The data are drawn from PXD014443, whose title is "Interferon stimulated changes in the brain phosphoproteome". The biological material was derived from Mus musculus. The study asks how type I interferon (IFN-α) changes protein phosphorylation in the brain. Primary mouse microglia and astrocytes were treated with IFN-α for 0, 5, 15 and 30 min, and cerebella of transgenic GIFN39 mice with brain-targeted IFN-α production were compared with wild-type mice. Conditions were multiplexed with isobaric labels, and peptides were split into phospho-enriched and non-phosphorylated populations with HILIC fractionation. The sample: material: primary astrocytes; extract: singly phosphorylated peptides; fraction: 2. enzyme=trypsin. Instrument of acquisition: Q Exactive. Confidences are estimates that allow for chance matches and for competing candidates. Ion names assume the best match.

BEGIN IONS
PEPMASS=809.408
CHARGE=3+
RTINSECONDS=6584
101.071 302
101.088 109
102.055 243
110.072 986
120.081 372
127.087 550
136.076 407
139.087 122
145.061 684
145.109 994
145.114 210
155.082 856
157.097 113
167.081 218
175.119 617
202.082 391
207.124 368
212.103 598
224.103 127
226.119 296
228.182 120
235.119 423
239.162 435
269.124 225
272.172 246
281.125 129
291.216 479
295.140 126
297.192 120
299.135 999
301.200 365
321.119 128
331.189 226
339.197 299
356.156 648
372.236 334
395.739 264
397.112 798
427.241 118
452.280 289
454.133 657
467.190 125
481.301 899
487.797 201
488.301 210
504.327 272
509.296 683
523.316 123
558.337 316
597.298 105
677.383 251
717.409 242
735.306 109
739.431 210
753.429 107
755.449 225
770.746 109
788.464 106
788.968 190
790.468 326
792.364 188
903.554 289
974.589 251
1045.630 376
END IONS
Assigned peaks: y4 at 397.112, y5 +G at 454.133, b2 +(+144.10)-LN at 372.236, b3 +H at 509.296, b5 +PA at 677.383, b5^2 at 339.197, b6 +L at 790.468, b6^2 at 395.739, b7 +L at 903.554, b7^2 at 452.280, b8 +A at 974.589, b8^2 at 487.797, b9 +A at 1045.630, b9^2 at 523.316, b13^2 at 717.409, y2-H3PO4 at 145.061, y3-H3PO4 at 202.082, y4-H3PO4 at 299.135, y5-H3PO4 at 356.156, a3 at 481.301, internal PG-CO at 127.087, internal PG at 155.082, internal VG at 157.097, internal HP-CO at 207.124, internal GPG at 212.103, internal PGA at 226.119, internal HP at 235.119, internal GPGG at 269.124, Q immonium at 101.071, H immonium at 110.072, whole tag at 145.109, b8^2 13C at 488.301
First choice: (+144.10)-LNHPALLAAPHPGAVGPSQGPGGS(+79.97) [80%] / (+144.10)-LNHPALLAAPHPGAVGPS(+79.97)QGPGGS [15%]
Source protein: Pleckstrin homology domain-containing family G member 2 (Plekhg2, Q6KAU7) | Position in protein: 1317-1340 | Neutral mass: 2425.202 Da